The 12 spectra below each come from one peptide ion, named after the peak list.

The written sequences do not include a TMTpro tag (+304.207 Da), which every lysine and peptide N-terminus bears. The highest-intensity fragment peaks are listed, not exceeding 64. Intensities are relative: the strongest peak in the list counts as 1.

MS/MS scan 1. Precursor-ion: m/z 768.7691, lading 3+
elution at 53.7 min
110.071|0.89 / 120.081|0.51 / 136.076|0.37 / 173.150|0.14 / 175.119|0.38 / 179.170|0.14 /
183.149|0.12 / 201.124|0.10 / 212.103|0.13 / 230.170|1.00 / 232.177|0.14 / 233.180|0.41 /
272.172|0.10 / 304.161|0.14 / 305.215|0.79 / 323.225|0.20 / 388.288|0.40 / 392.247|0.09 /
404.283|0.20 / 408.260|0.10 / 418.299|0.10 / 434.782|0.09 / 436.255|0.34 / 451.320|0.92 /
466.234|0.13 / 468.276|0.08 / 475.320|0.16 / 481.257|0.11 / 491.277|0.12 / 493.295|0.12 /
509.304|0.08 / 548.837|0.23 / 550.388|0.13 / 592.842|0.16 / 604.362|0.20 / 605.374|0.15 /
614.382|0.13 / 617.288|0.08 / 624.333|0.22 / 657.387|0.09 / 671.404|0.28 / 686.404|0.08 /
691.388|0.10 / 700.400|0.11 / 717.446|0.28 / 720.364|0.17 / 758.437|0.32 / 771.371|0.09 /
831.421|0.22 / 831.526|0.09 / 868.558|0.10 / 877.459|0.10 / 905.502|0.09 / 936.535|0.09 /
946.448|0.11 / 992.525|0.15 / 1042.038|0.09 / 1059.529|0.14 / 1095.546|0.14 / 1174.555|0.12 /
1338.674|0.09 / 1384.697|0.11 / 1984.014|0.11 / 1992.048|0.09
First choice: MKVELCSFSGYK
Est. probability: 99%
Modifications: only the fixed ones | Formula: C86[13C]21H173N17[15N]6O27S2 | Calculated mass: 2303.2839 Da | Neutral mass: 2303.285 Da | Order taken from the database: V3-E4, C6-S7
Matched peaks:
451.320	y1
614.382	y2
671.404	y3
758.437	y4
905.502	y5
1095.546	y7
436.255	b1
868.558	b2
434.782	b2++
548.837	b4++
605.374	b5++
700.400	b7++
691.388	b7-H2O++
408.260	a1
120.081	immonium F
136.076	immonium Y
305.215	tag ion

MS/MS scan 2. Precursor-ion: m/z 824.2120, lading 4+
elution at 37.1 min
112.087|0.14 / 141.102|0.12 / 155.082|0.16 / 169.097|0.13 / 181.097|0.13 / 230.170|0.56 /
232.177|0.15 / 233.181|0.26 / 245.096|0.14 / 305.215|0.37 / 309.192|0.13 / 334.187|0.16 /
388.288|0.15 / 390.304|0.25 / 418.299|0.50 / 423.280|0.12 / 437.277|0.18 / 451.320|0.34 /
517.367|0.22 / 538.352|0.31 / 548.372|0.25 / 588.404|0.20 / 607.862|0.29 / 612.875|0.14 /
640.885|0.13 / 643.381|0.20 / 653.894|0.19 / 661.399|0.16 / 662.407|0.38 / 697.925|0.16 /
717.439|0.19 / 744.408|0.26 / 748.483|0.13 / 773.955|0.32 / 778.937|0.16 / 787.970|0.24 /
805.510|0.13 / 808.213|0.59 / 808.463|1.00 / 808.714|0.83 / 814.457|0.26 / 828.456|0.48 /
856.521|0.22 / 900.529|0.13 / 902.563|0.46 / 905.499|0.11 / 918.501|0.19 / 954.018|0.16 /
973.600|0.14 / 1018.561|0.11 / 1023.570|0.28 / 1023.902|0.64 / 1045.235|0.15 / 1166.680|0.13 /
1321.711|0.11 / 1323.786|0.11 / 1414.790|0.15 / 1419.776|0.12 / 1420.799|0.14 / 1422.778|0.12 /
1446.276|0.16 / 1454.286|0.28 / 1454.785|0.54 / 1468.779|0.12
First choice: IVAERPGTNSTGPAPM[Oxidation]APPRAPGPLSK
Est. probability: 99%
Modifications: oxidation on M16 | Formula: C132[13C]14H243N37[15N]4O42S | Calculated mass: 3292.8211 Da | Neutral mass: 3292.819 Da | Order taken from the database: P6-G12, P13-A14, P15-M16, P18-R20, P24-L25
Matched peaks:
451.320	y1
538.352	y2
748.483	y4
805.510	y5
902.563	y6
973.600	y7
662.407	y10++
697.925	y11++
418.299	b1
517.367	b2
588.404	b3
717.439	b4
437.277	b5++
744.408	b12++
828.456	b14++
653.894	y10-NH3++
856.521	b5-NH3
390.304	a1
808.213	precursor-CH4SO++++
112.087	immonium R-NH3
305.215	tag ion
808.463	precursor-CH4SO++++ M+1
808.714	precursor-CH4SO++++ M+2

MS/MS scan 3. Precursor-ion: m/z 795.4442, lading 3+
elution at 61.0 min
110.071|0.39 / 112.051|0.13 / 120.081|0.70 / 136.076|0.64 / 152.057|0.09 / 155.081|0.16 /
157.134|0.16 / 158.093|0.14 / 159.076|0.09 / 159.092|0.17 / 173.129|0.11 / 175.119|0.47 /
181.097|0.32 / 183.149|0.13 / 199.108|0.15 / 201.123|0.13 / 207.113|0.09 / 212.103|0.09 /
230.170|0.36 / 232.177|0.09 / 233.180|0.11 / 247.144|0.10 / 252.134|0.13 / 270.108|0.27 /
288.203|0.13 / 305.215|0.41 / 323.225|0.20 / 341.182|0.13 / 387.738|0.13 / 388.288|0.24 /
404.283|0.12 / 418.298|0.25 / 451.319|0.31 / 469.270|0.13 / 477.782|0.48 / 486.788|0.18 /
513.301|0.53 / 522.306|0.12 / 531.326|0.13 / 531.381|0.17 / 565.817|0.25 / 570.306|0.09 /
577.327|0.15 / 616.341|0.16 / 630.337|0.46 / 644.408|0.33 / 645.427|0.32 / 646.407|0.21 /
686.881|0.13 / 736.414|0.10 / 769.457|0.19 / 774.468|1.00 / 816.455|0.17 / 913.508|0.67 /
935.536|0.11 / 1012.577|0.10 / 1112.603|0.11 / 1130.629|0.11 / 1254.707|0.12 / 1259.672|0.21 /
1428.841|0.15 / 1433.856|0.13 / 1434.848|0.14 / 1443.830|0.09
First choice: WRPIASDEIVPGDIVSIGR
Est. probability: 90%
Modifications: only the fixed ones | Formula: C101[13C]7H175N27[15N]2O31 | Calculated mass: 2383.3184 Da | Neutral mass: 2383.311 Da | Order taken from the database: W1-D7, G12-D13, V15-G18
Matched peaks:
175.119	y1
531.326	y5
644.408	y6
816.455	y8
913.508	y9
1012.577	y10
1254.707	y12
1130.629	b7
565.817	b7++
1259.672	b8
630.337	b8++
686.881	b9++
736.414	b10++
158.093	y1-NH3
270.108	internal PGD
159.092	immonium W
305.215	tag ion

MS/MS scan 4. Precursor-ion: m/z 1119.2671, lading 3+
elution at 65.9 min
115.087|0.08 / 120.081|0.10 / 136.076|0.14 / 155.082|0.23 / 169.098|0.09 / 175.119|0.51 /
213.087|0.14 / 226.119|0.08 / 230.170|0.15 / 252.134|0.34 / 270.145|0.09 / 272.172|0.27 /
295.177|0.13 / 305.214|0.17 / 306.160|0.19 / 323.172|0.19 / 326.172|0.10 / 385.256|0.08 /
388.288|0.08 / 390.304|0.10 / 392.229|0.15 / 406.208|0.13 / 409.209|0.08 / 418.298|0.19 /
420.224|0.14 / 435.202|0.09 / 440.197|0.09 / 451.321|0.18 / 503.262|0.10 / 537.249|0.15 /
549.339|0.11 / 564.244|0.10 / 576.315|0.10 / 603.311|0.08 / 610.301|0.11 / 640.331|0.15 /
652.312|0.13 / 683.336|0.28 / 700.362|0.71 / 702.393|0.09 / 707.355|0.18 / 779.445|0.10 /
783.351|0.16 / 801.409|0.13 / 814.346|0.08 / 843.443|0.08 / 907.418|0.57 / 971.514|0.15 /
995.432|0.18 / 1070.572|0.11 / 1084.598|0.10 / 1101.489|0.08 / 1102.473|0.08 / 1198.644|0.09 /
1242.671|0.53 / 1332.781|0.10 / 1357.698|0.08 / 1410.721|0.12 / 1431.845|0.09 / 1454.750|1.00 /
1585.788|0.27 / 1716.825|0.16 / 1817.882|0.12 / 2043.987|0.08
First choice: IMM[Oxidation]FIGGPATQGPGM[Oxidation]VVGDELKTPIR
Est. probability: 85%
Modifications: oxidation on M3 and oxidation on M15 | Formula: C136[13C]14H249N33[15N]4O42S3 | Calculated mass: 3354.7999 Da | Neutral mass: 3354.779 Da | Order taken from the database: M3-F4, I5-G7, P8-V16, G18-T23, P24-I25
Matched peaks:
175.119	y1
385.256	y3
1332.781	y9
1431.845	y10
418.298	b1
549.339	b2
843.443	b4
1070.572	b7
779.445	b4-CH4SO
390.304	a1
120.081	immonium F
305.214	tag ion

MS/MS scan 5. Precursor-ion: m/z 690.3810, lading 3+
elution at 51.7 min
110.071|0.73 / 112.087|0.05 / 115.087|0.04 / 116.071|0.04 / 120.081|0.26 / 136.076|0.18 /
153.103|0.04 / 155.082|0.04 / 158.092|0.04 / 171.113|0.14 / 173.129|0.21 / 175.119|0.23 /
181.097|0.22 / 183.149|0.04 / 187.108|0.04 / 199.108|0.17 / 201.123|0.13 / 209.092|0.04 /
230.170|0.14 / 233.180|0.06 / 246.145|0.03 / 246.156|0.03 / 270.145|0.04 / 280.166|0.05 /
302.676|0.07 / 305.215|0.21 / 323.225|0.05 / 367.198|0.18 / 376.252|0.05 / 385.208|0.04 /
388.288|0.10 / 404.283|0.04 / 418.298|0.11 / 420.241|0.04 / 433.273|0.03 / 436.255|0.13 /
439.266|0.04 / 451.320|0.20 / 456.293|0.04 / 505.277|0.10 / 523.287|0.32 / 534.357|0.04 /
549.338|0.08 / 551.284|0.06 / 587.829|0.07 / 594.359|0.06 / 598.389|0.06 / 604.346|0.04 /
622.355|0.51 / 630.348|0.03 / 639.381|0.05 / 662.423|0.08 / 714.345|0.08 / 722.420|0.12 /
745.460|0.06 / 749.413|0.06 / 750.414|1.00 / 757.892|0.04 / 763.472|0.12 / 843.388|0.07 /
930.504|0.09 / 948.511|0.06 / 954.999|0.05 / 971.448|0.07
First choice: QYALDRMQFGVPLAR
Est. probability: 90%
Modifications: only the fixed ones | Formula: C87[13C]7H150N24[15N]2O24S | Calculated mass: 2068.1213 Da | Neutral mass: 2068.121 Da | Order taken from the database: Y2-D5, R6-G10, P12-L13
Matched peaks:
175.119	y1
246.156	y2
456.293	y4
587.829	y10++
433.273	b1
757.892	b10++
158.092	y1-NH3
439.266	y4-NH3
639.381	a3
112.087	immonium R-NH3
120.081	immonium F
136.076	immonium Y
305.215	tag ion

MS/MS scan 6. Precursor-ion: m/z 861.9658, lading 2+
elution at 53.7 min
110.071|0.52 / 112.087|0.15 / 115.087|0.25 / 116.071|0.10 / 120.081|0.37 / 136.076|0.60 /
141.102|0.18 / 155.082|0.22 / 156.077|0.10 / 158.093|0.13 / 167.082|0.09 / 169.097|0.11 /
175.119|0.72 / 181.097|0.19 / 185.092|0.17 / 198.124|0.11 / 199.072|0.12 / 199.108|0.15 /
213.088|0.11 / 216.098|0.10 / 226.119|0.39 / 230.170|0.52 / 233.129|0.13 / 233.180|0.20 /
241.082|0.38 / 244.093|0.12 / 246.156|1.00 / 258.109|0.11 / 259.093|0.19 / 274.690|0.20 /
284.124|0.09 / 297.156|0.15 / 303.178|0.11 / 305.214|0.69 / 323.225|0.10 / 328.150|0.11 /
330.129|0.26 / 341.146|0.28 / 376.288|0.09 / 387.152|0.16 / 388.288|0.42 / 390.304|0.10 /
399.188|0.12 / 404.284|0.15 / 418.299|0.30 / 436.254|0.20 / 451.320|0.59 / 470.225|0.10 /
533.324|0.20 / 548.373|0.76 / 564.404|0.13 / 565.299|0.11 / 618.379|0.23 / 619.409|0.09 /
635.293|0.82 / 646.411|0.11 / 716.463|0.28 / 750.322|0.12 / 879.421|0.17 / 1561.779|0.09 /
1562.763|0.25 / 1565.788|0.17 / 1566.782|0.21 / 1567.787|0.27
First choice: MEAENLASVIDAR
Est. probability: 90%
Modifications: only the fixed ones | Formula: C66[13C]7H124N18[15N]2O25S | Calculated mass: 1721.8943 Da | Neutral mass: 1721.917 Da | Order taken from the database: A3-N5, L6-D11
Matched peaks:
175.119	y1
246.156	y2
436.254	b1
565.299	b2
879.421	b5
158.093	y1-NH3
112.087	immonium R-NH3
305.214	tag ion

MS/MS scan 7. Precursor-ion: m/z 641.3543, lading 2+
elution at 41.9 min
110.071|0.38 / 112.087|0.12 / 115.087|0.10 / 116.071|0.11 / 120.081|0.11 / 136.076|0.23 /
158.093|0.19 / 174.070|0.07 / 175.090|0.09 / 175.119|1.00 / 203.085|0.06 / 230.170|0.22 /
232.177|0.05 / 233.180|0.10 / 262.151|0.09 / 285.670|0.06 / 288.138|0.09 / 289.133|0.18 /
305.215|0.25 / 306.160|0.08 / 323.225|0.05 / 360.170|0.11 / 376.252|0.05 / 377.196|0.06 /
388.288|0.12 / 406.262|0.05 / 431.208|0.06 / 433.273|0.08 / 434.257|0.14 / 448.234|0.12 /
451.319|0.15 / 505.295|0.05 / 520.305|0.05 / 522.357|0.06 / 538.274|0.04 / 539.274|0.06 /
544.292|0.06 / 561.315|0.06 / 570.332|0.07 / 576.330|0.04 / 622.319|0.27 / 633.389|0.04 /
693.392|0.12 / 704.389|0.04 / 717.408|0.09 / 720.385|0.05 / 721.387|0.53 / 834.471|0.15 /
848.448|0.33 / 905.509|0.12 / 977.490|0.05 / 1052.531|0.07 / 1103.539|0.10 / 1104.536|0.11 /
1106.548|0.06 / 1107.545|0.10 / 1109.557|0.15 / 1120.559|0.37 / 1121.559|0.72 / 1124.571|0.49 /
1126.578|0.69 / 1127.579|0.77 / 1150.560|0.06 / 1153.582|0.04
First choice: EMGVIAAMR
Est. probability: 99%
Modifications: only the fixed ones | Formula: C48[13C]7H97N13[15N]2O15S2 | Calculated mass: 1280.6906 Da | Neutral mass: 1280.694 Da | Order taken from the database: none
Matched peaks:
175.119	y1
306.160	y2
377.196	y3
448.234	y4
561.315	y5
717.408	y7
848.448	y8
434.257	b1
622.319	b3
721.387	b4
834.471	b5
905.509	b6
158.093	y1-NH3
289.133	y2-NH3
360.170	y3-NH3
431.208	y4-NH3
544.292	y5-NH3
406.262	a1
693.392	a4
288.138	internal MGV
112.087	immonium R-NH3
305.215	tag ion

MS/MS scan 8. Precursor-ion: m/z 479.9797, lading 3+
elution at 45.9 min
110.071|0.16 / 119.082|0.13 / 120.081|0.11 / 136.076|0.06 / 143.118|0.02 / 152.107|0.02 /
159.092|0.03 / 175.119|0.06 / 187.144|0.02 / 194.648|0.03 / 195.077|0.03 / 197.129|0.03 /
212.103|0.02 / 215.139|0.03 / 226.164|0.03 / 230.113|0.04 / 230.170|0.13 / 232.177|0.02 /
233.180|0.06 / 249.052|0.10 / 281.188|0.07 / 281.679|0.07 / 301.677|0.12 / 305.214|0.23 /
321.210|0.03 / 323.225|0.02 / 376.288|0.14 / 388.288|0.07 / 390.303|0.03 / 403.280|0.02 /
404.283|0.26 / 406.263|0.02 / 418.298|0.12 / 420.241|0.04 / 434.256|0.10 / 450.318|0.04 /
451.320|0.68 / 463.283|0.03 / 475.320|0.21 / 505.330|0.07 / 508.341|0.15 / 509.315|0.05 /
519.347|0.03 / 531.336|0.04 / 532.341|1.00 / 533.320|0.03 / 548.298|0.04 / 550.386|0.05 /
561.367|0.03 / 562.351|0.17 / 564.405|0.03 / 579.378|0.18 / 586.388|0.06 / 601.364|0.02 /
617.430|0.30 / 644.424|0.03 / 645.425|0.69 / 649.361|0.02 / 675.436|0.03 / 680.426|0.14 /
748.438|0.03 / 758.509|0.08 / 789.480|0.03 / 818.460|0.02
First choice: VAGLLTQK
Est. probability: 99%
Modifications: only the fixed ones | Formula: C53[13C]14H118N12[15N]4O17 | Calculated mass: 1436.9212 Da | Neutral mass: 1436.917 Da | Order taken from the database: none
Matched peaks:
451.320	y1
226.164	y1++
579.378	y2
680.426	y3
404.283	b1
475.320	b2
532.341	b3
645.425	b4
758.509	b5
561.367	y2-H2O
562.351	y2-NH3
281.679	y2-NH3++
509.315	y7-NH3++
376.288	a1
617.430	a4
187.144	internal LT-CO
197.129	internal LT-H2O
212.103	internal TQ-H2O
215.139	internal LT
230.113	internal TQ
305.214	tag ion

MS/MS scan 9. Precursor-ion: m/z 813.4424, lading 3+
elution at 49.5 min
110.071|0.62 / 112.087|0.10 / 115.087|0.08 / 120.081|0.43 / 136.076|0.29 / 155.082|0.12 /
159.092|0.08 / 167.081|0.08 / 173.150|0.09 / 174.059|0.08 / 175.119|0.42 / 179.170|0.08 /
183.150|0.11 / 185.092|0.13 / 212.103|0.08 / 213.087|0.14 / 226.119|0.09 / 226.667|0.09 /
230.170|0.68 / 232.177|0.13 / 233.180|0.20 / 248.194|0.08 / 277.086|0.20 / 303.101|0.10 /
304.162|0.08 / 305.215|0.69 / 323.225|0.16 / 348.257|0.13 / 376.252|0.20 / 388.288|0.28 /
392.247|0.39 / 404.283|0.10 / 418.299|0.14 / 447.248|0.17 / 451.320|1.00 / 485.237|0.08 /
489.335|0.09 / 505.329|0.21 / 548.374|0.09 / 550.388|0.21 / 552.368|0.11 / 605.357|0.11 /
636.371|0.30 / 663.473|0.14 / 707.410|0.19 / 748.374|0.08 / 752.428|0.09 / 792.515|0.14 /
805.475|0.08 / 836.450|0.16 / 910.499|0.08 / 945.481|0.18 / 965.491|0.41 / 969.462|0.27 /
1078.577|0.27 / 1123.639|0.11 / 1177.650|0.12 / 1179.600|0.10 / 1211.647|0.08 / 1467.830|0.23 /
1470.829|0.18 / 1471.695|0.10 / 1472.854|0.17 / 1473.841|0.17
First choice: ATQFTGATGAIMTTETTK
Est. probability: 90%
Modifications: only the fixed ones | Formula: C93[13C]14H178N22[15N]4O35S | Calculated mass: 2437.3020 Da | Neutral mass: 2437.305 Da | Order taken from the database: T2-Q3, T5-G6, A7-T16
Matched peaks:
451.320	y1
552.368	y2
376.252	b1
605.357	b3
752.428	b4
910.499	b6
1211.647	y8-NH3
836.450	b5-NH3
348.257	a1
120.081	immonium F
305.215	tag ion

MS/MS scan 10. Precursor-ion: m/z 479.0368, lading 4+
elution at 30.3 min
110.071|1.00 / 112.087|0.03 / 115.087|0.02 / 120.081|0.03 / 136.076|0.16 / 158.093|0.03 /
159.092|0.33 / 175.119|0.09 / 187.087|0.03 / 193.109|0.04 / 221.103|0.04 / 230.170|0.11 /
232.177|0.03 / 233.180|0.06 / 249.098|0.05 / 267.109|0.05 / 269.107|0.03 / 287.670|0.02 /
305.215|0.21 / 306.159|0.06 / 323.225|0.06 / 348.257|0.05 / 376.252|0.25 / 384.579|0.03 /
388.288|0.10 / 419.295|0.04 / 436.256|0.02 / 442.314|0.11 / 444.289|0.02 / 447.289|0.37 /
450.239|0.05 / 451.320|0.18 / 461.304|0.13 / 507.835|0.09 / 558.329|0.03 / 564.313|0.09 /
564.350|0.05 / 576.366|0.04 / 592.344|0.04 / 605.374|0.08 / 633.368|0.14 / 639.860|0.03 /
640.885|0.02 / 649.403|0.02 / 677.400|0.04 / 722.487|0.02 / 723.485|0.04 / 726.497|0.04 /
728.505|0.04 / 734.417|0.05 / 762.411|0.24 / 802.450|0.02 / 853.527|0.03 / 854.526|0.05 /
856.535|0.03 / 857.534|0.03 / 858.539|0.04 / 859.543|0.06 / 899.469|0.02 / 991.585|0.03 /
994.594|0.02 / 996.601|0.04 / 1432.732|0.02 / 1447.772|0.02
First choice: AAWEHMKK
Est. probability: 99%
Modifications: only the fixed ones | Formula: C69[13C]21H144N16[15N]6O20S | Calculated mass: 1912.1175 Da | Neutral mass: 1912.118 Da | Order taken from the database: none
Matched peaks:
451.320	y1
442.314	y2++
507.835	y3++
576.366	y4++
384.579	y4+++
640.885	y5++
376.252	b1
447.289	b2
633.368	b3
762.411	b4
899.469	b5
450.239	b5++
348.257	a1
419.295	a2
605.374	a3
734.417	a4
249.098	internal EH-H2O
267.109	internal EH
269.107	internal HM
564.350	internal MK
110.071	immonium H
159.092	immonium W
305.215	tag ion

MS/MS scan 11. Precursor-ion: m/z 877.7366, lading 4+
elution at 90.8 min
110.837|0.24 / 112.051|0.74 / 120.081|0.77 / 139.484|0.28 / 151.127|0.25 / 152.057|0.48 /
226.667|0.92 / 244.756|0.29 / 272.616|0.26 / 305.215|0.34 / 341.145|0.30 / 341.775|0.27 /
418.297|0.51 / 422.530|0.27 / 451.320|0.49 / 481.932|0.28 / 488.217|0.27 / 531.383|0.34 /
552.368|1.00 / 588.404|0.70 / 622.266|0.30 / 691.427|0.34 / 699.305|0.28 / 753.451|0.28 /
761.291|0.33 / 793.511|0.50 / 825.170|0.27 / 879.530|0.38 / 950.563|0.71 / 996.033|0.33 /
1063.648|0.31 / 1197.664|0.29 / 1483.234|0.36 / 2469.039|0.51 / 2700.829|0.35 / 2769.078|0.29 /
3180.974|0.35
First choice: LLGFGSALLDNVDPNPENFVGAGIIQTK
Est. probability: 90%
Modifications: only the fixed ones | Formula: C147[13C]14H257N35[15N]4O47 | Calculated mass: 3506.9270 Da | Neutral mass: 3506.917 Da | Order taken from the database: F4-S6, L9-I24, I25-Q26
Matched peaks:
451.320	y1
552.368	y2
793.511	y4
418.297	b1
531.383	b2
588.404	b3
879.530	b6
950.563	b7
1063.648	b8
341.145	internal NPE
488.217	internal PENF
699.305	internal PNPENF
120.081	immonium F
305.215	tag ion

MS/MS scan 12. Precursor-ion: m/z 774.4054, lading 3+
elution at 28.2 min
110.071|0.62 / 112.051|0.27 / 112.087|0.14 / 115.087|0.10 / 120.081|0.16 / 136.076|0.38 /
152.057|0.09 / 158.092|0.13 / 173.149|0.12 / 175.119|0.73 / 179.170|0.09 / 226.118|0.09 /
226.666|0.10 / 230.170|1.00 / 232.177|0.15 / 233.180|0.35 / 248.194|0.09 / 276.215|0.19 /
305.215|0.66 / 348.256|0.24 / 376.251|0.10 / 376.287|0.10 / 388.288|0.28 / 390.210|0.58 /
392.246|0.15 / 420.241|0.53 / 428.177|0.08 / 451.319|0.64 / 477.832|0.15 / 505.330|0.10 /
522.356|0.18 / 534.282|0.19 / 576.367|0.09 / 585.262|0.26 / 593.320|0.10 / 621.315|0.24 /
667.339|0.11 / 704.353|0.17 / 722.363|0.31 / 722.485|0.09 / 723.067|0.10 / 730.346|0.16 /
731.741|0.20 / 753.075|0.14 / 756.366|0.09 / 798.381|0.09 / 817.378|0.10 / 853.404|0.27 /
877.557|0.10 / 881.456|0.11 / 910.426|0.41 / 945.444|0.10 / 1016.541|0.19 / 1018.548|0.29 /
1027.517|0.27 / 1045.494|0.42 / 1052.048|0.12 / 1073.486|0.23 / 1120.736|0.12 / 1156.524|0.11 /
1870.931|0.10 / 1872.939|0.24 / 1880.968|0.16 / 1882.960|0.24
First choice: DNSTMGYM[Oxidation]M[Oxidation]AKK
Est. probability: 98%
Modifications: oxidation on M8 and oxidation on M9 | Formula: C80[13C]21H168N18[15N]6O30S3 | Calculated mass: 2320.2047 Da | Neutral mass: 2320.194 Da | Order taken from the database: A10-K11
Matched peaks:
451.319	y1
477.832	y3++
420.241	b1
534.282	b2
621.315	b3
722.363	b4
853.404	b5
910.426	b6
1073.486	b7
704.353	b4-H2O
1156.524	b8-CH4SO
392.246	a1
593.320	a3
1045.494	a7
753.075	precursor-CH4SO+++
136.076	immonium Y
305.215	tag ion

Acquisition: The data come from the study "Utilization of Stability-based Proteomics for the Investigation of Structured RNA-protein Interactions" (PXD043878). Biological source: Homo sapiens. LNCaP nuclear lysates treated with RNA ligands; SPROX, TPP or triple helix pulldown; iFASP digestion, TMT 16-plex labelling, offline C18 cleanup; LC-MS/MS on Orbitrap Exploris 480. Conditions of this sample: strain: LNCaP; material: nuclear lysate. For digestion, trypsin was used. Instrument: Orbitrap Exploris 480 (fragmentation by HCD).